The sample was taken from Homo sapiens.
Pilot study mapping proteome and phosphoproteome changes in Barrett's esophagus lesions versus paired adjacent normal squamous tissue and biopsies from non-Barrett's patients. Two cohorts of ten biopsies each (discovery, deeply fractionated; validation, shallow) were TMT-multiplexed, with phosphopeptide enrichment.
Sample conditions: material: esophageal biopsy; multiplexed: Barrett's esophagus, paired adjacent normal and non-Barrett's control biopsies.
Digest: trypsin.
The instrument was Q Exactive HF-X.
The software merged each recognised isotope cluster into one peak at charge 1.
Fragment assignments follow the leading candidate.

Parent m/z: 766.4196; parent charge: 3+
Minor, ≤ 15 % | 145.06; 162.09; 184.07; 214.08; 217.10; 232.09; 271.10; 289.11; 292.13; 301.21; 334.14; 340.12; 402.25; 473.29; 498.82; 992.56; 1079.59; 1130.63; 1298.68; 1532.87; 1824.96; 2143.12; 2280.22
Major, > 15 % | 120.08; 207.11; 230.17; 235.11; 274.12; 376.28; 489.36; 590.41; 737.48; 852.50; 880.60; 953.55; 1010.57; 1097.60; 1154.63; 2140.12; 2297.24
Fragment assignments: 376.28 y1 +K[TMT6plex], 880.60 y3 +FK[TMT6plex], 1824.96 y11, 301.21 b1 +[TMT6plex]-A, 402.25 b2 +T, 473.29 b3 +A, 2297.24 parent, 120.08 imm(F), 230.17 cleaved tag
Putative peptide: [TMT6plex]-ATAPTELNC[Carbamidomethyl]DDFK[TMT6plex]K[TMT6plex] (0.90)
PTMs: a TMT 6/10/11-plex tag on the N-terminus, carbamidomethylation on C9, a TMT 6/10/11-plex tag on K13 and a TMT 6/10/11-plex tag on K14; Formula: C92[13C]12H168N21[15N]3O31S; Monoisotopic mass: 2296.2342 Da; Precursor error: +1.2 ppm; Intensity explained: 31%; Cleavages seen: 5 of 13; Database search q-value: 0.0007; Residues the ladder does not order: P4-D11, F12-K13